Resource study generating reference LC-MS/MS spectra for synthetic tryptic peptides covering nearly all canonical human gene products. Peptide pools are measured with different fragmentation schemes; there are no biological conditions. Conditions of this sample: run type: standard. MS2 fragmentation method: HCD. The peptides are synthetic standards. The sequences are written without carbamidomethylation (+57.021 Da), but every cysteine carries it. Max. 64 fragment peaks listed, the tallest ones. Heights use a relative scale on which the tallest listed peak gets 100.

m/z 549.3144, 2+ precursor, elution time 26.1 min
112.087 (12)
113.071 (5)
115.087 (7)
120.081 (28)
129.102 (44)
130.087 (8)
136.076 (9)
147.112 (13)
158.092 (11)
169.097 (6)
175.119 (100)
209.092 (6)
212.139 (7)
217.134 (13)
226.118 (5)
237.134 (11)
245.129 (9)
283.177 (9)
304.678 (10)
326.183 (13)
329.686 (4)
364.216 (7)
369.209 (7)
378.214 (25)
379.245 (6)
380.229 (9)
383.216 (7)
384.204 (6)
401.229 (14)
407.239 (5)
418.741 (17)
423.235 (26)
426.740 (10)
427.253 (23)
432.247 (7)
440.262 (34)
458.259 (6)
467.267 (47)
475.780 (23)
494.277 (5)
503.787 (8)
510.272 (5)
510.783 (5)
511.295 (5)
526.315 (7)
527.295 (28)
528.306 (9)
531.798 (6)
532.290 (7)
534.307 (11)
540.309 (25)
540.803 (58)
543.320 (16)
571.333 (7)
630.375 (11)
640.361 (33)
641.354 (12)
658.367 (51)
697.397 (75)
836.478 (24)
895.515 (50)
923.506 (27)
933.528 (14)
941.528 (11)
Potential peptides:
#1 FPRGLSPPAR (confidence 0.99)
Modified residues: none
Monoisotopic mass: 1096.6142 Da
Precursor error: +0.1 ppm
Matched intensity: 76%
Cleavages seen: 8 of 9
Neutral mass: 1096.614 Da
Order not shown by the fragments: G4-L5
Fragment annotation:
ion	m/z
immonium R-NH3	112.09
immonium F	120.08
y1-NH3	158.09
PA internal	169.10
y1	175.12
a2	217.13
b2	245.13
y3-NH3	326.18
b6²⁺	329.69
b7-H2O²⁺	369.21
b7²⁺	378.21
b3-H2O	383.22
b3-NH3	384.20
b3	401.23
y8-NH3²⁺	418.74
y4-NH3	423.24
b8²⁺	426.74
y8²⁺	427.25
y4	440.26
y9-NH3²⁺	467.27
y9²⁺	475.78
y5-NH3	510.27
PRGLS internal	511.30
y5	527.30
prec-H2O²⁺	540.31
prec-NH3²⁺	540.80
b5	571.33
a6	630.38
b6-H2O	640.36
b6	658.37
y7	697.40
y8-NH3	836.48
a9	895.52
b9	923.51
y9-NH3	933.53